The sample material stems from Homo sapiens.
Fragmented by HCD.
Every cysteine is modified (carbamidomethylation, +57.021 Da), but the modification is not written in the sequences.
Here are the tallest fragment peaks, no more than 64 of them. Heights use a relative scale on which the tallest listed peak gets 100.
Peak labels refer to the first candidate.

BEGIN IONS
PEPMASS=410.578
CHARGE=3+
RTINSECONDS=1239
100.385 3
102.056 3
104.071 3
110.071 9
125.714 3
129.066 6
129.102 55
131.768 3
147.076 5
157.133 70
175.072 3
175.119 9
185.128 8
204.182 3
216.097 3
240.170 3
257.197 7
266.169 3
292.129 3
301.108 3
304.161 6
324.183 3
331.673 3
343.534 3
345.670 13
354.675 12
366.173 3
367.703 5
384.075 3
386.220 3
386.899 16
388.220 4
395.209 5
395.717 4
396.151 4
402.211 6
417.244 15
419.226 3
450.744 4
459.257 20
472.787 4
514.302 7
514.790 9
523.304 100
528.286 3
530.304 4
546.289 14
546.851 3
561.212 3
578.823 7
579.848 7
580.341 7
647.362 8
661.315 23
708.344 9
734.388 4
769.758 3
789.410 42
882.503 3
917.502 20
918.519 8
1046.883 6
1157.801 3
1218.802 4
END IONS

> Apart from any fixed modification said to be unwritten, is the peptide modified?
No, nothing to report.

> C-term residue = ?
R, that is, arginine.

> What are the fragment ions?
immonium E 102.056, a2 157.133, y1 175.119, b2 185.128, internal KK 257.197, y2 304.161, y9^3 386.899, y6^2 395.209, y3 417.244, y7-17^2 450.744, y7^2 459.257, y8-18^2 514.302, y8-17^2 514.790, y8^2 523.304, y4 546.289, y9^2 579.848, y5 661.315, y6 789.410, y7 917.502

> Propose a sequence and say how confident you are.
AIKKKDELER
ID confidence: almost certain